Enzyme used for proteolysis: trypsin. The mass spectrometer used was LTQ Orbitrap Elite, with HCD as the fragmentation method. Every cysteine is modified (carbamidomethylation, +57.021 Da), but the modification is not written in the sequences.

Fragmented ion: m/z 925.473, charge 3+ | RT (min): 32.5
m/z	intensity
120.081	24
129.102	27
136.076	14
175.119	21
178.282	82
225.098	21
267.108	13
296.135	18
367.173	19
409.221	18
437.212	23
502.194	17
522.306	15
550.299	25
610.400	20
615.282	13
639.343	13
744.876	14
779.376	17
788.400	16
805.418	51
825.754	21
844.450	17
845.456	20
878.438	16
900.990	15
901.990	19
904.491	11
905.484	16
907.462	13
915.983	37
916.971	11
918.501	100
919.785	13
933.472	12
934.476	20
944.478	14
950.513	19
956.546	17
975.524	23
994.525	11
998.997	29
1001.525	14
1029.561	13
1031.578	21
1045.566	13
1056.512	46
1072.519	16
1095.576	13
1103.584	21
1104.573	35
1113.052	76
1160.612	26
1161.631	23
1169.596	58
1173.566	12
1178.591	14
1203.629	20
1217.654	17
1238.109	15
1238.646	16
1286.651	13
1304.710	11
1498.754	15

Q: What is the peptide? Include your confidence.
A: GLEHLLDENRVPDLTQMYQLFSR (99%)

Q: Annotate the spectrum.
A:
| m/z | ion |
|---|---|
| 120.081 | immonium F |
| 136.076 | immonium Y |
| 175.119 | y1 |
| 409.221 | y3 |
| 437.212 | b4 |
| 522.306 | y4 |
| 550.299 | b5 |
| 744.876 | b13²⁺ |
| 825.754 | y20³⁺ |
| 907.462 | b8 |
| 915.983 | b16²⁺ |
| 919.785 | prec-NH3³⁺ |
| 934.476 | y15²⁺ |
| 944.478 | y7 |
| 998.997 | y16²⁺ |
| 1056.512 | y17²⁺ |
| 1072.519 | y8 |
| 1113.052 | y18²⁺ |
| 1160.612 | y19-H2O²⁺ |
| 1169.596 | y19²⁺ |
| 1173.566 | y9 |
| 1238.109 | y20²⁺ |
| 1286.651 | y10 |
| 1498.754 | y12 |